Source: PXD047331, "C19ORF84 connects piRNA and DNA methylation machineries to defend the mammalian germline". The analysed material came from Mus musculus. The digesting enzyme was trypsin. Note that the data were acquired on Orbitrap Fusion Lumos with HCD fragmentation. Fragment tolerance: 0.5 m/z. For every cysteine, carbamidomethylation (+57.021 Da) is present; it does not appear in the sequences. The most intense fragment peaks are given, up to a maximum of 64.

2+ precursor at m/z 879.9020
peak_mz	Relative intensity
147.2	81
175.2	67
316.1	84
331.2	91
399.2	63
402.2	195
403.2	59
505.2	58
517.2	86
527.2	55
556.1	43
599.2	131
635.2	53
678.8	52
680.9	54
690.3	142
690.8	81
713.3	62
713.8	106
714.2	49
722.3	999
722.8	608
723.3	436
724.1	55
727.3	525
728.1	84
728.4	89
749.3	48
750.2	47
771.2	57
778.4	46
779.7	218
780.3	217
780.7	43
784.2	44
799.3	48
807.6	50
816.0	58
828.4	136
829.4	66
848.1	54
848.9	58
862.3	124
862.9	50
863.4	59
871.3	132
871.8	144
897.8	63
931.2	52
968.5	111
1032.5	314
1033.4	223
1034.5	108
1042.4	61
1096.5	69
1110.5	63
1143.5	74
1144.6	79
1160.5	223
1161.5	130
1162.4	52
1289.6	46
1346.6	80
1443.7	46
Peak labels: {"175.2": "y1+", "331.2": "y3+", "402.2": "y4+", "517.2": "y5+", "828.4": "y8+", "1032.5": "y10+", "1160.5": "y11+", "1289.6": "y12+", "1346.6": "y13+", "1443.7": "y14+", "722.3": "y14++", "779.7": "y15++", "316.1": "b3+", "599.2": "b6+", "784.2": "b8+", "931.2": "b9+", "1143.5": "y11-NH3+", "713.3": "y14-H2O++", "727.3": "y7+ or b7+", "871.8": "precursor-NH3++", "403.2": "y4+ 13C", "829.4": "y8+ 13C", "1033.4": "y10+ 13C", "1161.5": "y11+ 13C"}
Peptide matches:
* AEDPGEQGM[Oxidation]TPLDAGVR (99%)
Theoretical neutral mass: 1757.7890 Da
Error: +0.2 ppm
Protein match: SPOC domain-containing protein 1 (Spocd1, B1ASB6)
Protein positions: 395-411
Order not fixed by the main ion series: A1-E2, T10-L12, G15-V16